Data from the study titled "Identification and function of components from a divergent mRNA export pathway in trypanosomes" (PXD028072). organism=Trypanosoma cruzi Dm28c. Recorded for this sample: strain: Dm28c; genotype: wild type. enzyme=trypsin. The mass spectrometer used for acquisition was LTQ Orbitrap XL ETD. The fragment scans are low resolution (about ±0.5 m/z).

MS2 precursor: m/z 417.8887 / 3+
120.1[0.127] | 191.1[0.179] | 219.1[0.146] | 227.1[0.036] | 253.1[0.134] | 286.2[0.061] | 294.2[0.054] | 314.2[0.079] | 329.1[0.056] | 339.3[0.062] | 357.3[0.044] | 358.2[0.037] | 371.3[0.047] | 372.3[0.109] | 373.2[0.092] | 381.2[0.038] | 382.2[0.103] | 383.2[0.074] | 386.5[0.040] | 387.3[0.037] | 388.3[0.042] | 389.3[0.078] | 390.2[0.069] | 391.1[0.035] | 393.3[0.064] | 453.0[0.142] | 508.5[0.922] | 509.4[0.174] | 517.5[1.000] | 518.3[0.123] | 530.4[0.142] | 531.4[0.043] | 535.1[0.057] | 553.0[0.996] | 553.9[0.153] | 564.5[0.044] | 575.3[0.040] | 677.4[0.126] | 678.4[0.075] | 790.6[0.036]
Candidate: FAENIFHVFK - high, 99%
Modifications: none
Theoretical neutral mass: 1250.6448 Da
From protein: Kinesin-like protein (TCDM_02185, V5B6Q5)
Location: 139-148
Observed mass: 1250.644 Da
Order not shown by the fragments: F9-K10
Ion assignments: 517.5 -> y8 2+, 553.0 -> y9 2+, 508.5 -> y8-H2O 2+, 191.1 -> a2, 219.1 -> b2, 453.0 -> y7 2+, 530.4 -> y4, 120.1 -> immonium F, 677.4 -> y5, 393.3 -> y3, 339.3 -> y5 2+, 294.2 -> y2, 531.4 -> y4 isotope, 575.3 -> b5, 790.6 -> y6